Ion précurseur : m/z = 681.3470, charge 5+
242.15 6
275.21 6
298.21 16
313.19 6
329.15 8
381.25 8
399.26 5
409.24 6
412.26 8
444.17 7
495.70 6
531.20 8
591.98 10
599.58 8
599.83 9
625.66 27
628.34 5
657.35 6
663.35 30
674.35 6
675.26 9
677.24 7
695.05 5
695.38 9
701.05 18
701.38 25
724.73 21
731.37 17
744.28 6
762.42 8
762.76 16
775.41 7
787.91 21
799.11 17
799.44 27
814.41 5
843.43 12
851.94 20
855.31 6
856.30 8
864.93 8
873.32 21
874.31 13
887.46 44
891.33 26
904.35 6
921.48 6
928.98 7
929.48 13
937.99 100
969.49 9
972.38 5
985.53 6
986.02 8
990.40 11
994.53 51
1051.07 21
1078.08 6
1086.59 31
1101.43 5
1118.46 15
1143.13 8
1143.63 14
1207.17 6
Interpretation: DVNDSGSSEVQIALLTAQINHLQGHFSEHKK
ID confidence: 0.99
Other possibilities: nothing close
Modifications: none; Share of listed intensity explained: 83%; Bonds covered: 21 of 30; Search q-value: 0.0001; Neutral mass: 3401.699 Da; Order not shown by the fragments: D1-N3, G6-S7, S8-E9, H21-Q23, G24-H25, S27-E28
Assigned peaks:
242.15 6 internal QI
275.21 6 y2
298.21 16 internal IAL
313.19 6 internal QIA
329.15 8 b3
381.25 8 ?
399.26 5 internal ALLT
409.24 6 ?
412.26 8 y3
444.17 7 b4
495.70 6 ?
531.20 8 b5
591.98 10 y15^3+
599.58 8 ?
599.83 9 ?
625.66 27 y16^3+
628.34 5 y5
657.35 6 ?
663.35 30 y17^3+
674.35 6 y11^2+
675.26 9 b7
677.24 7 ?
695.05 5 ?
695.38 9 ?
701.05 18 y18^3+
701.38 25 y18^3+ isotope
724.73 21 y19^3+
731.37 17 y12^2+
744.28 6 b8-H2O
762.42 8 y20^3+
762.76 16 y20^3+ isotope
775.41 7 y6
787.91 21 y13^2+
799.11 17 ?
799.44 27 ?
814.41 5 ?
843.43 12 y14-NH3^2+
851.94 20 y14^2+
855.31 6 ?
856.30 8 ?
864.93 8 ?
873.32 21 b9-H2O
874.31 13 b9-NH3
887.46 44 y15^2+
891.33 26 b9
904.35 6 ?
921.48 6 ?
928.98 7 y16-H2O^2+
929.48 13 y16-NH3^2+
937.99 100 y16^2+
969.49 9 y8
972.38 5 ?
985.53 6 y17-H2O^2+
986.02 8 y17-NH3^2+
990.40 11 b10
994.53 51 y17^2+
1051.07 21 y18^2+
1078.08 6 y19-NH3^2+
1086.59 31 y19^2+
1101.43 5 b11-NH3
1118.46 15 b11
1143.13 8 y20^2+
1143.63 14 y20^2+ isotope
1207.17 6 y21^2+

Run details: The sample was prepared from Photorhabdus laumondii. Peptides were produced with trypsin as the protease. Analysis was carried out on Q Exactive.